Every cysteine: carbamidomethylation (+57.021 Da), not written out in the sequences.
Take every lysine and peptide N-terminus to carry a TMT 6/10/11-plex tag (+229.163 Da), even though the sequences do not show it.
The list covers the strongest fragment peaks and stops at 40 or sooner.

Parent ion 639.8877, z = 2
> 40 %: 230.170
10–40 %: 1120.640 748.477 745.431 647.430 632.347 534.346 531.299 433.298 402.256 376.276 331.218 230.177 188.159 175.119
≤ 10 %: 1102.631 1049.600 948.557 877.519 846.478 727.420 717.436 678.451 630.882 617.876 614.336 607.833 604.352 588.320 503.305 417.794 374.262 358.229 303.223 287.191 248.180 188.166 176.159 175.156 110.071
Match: TAETITGK (confidence 99%)
Formula: C50[13C]8H101N11[15N]2O18
Calculated mass: 1277.7597 Da
Matched intensity: 71%
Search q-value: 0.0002
From protein: Myocilin (MYOC, A0A8D0NEH3)
Organism: Sus scrofa
Precursor neutral mass: 1277.761 Da
Fragment matches:
230.170,tag ion
303.223,a1
331.218,b1
374.262,a2
376.276,y1
402.256,b2
433.298,y2
503.305,a3
531.299,b3
534.346,y3
604.352,a4
614.336,b4-H2O
630.882,p-H2O²⁺
632.347,b4
647.430,y4
717.436,a5
727.420,b5-H2O
745.431,b5
748.477,y5
846.478,b6
877.519,y6
948.557,y7

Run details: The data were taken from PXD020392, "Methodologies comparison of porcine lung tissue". organism=Sus scrofa domesticus. Lung proteins extracted by boiling in SDS/NP-40 lysis buffer, BCA and in-gel quantitation, TMT 11-plex labelling, peptide fractionation, Orbitrap LC-MS with MS2, SPS-MS3 or RTS-MS3 acquisition. Experimental condition: material: lung tissue; tmt mix: control and hydrogen sulfide inhalation lung samples; fraction: fraction 4. enzyme=trypsin. Recorded with HCD fragmentation (instrument: Orbitrap Fusion Lumos).